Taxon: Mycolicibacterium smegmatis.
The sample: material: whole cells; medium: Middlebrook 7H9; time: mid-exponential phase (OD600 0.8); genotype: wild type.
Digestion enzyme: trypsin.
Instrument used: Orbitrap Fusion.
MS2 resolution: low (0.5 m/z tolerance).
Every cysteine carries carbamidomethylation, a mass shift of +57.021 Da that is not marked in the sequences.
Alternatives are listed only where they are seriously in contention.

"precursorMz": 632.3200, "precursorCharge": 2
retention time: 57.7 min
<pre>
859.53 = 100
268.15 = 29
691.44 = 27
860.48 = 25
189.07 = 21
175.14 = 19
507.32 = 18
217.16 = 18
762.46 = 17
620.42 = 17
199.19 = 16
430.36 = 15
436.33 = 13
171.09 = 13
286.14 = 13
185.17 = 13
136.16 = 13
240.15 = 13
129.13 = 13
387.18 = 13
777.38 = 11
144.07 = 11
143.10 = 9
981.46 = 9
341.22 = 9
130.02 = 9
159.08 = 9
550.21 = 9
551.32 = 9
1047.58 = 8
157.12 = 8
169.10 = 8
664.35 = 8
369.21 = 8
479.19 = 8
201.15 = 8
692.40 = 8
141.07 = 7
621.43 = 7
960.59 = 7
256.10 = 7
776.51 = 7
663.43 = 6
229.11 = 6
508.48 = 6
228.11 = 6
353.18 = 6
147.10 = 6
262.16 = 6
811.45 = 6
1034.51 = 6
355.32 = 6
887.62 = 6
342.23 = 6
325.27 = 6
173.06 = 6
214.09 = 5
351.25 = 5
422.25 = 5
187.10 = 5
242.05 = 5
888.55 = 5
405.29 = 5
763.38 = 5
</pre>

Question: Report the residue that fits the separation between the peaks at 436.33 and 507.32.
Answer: The distance between the peaks is 70.99, which fits the residue mass of alanine (A), 71.04.

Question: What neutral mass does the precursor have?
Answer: The neutral mass is 1262.625 Da, from (m/z − 1.00728) × 2.

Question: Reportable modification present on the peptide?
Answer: Nope.

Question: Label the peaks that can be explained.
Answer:
| m/z | ion |
|---|---|
| 175.14 | y1+ |
| 436.33 | y4+ |
| 507.32 | y5+ |
| 620.42 | y6+ |
| 691.44 | y7+ |
| 762.46 | y8+ |
| 859.53 | y9+ |
| 430.36 | y9++ |
| 960.59 | y10+ |
| 1047.58 | y11+ |
| 217.16 | b2+ |
| 405.29 | b4+ |
| 157.12 | y1-H2O+ |
| 199.19 | b2-H2O+ |
| 286.14 | b3-H2O+ |
| 387.18 | b4-H2O+ |
| 811.45 | b9-NH3+ |
| 189.07 | a2+ |
| 508.48 | y5+ 13C |
| 621.43 | y6+ 13C |
| 692.40 | y7+ 13C |
| 763.38 | y8+ 13C |
| 860.48 | y9+ 13C |

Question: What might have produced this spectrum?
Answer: {"DTSTPAALAGGFR": "99%"}